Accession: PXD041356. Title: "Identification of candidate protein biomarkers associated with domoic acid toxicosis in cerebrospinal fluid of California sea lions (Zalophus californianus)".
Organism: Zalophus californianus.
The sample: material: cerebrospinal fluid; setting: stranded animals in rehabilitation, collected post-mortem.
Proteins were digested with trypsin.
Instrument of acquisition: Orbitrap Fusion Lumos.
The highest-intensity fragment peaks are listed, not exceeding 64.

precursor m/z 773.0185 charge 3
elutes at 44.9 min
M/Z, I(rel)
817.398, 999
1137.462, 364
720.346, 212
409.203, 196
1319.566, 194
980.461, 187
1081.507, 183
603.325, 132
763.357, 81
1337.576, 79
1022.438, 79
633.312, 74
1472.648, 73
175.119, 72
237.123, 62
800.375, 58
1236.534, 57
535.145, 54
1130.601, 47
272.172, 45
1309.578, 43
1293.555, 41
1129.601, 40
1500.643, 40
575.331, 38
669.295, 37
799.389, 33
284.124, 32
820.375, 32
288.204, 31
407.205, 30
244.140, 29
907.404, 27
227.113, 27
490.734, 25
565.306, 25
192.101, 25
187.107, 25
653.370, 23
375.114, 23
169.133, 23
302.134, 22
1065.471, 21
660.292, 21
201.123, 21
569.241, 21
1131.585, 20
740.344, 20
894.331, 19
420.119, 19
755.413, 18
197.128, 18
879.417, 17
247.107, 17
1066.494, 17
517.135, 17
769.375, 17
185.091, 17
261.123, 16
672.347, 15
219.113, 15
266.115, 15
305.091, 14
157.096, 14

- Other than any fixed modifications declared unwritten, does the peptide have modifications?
  Yes; carbamidomethylation on C6 and carbamidomethylation on C17.

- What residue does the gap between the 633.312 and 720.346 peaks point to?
  The gap amounts to 87.034; the matching residue is serine (S) at residue mass 87.032.

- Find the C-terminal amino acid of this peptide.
  R (arginine).

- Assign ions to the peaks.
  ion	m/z
y(7)	817.40
b(10)	1137.46
y(6)	720.35
y(7)++	409.20
b(12)-H2O	1319.57
y(8)	980.46
y(9)	1081.51
b(5)	603.33
b(6)	763.36
b(12)	1337.58
b(9)	1022.44
y(5)	633.31
a(13)	1472.65
y(1)	175.12
y(7)-NH3	800.38
b(11)	1236.53
a(12)	1309.58
b(13)	1500.64
a(5)	575.33
b(12)++	669.30
y(7)-H2O	799.39
b(7)	820.38
y(2)	288.20
b(3)	407.21
b(2)	244.14
b(8)	907.40
b(2)-NH3	227.11
y(8)++	490.73
int GSDD	375.11
int PV-CO	169.13
b(12)-H2O++	660.29
int VT	201.12
b(10)++	569.24
int C[Carbamidomethyl]GSD	420.12
int PV	197.13
a(8)	879.42
int PS	185.09
int YP	261.12
int C[Carbamidomethyl]GS	305.09
int PS-CO	157.10

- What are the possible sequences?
  SRYPVC[Carbamidomethyl]GSDDVTYPSGC[Carbamidomethyl]QLR
How sure: 99%

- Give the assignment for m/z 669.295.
  For m/z 669.295, the assignment is b(12)++: the first 12 residues (SRYPVCGSDDVT), charge 2+.